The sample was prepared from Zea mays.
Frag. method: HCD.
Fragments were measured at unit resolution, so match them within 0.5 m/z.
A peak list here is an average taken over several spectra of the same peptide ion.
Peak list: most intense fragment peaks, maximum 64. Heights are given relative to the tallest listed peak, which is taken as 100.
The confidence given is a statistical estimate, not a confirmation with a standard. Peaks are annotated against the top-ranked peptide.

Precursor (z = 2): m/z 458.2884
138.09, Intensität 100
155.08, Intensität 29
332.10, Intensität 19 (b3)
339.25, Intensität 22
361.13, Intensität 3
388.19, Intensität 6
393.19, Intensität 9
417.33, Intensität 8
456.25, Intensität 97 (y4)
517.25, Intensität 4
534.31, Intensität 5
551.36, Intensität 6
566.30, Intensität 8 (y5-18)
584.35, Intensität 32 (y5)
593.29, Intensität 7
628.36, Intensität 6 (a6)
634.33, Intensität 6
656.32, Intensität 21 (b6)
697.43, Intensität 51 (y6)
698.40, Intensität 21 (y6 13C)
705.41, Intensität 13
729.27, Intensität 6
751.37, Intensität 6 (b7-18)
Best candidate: AM(ox)LKPVLK
P(correct): 99%
Lower-ranked matches: none
PTMs: oxidation on M2; Explained intensity: 54%